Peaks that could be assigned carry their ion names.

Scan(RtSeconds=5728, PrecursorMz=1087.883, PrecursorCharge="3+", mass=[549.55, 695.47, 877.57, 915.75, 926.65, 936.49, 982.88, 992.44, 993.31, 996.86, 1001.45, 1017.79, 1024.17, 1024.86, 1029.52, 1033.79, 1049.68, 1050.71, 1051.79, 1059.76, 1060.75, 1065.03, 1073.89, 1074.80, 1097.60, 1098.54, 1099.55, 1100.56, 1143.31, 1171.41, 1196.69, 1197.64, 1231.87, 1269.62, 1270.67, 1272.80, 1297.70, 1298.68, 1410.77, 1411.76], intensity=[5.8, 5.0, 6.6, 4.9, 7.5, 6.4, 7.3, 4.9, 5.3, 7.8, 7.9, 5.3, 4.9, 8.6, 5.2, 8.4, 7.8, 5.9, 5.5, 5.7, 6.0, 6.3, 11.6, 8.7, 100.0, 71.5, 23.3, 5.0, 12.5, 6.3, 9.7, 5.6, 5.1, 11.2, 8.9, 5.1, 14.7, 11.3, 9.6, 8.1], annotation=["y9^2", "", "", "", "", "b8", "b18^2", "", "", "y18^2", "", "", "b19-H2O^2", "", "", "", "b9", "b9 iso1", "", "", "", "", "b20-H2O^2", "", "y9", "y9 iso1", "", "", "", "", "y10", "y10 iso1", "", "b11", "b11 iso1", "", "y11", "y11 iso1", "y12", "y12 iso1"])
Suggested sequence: MKEIAEAYLGYPVTNAVITVPAYFNDSQR via the M+1 peak 55%; alternatively MKEIAEAYLGYPVTN[Deamidated]AVITVPAYFNDSQR 20%
Deamidation and a 13C precursor both add about 1 Da.
Precursor neutral mass: 3260.627 Da (M+1 peak)

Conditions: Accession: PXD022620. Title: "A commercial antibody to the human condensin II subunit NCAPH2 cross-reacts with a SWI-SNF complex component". organism=Homo sapiens. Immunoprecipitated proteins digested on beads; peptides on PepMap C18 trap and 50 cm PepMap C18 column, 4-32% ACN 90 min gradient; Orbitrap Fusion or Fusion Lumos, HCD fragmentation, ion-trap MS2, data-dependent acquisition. Sample details: extract: on-bead tryptic digest of immunoprecipitate; method: Orbitrap Fusion Lumos, 50 cm C18 column. The enzyme used for digestion was trypsin. MS/MS fragmentation: CID. The fragment scans are low resolution (about ±0.5 m/z).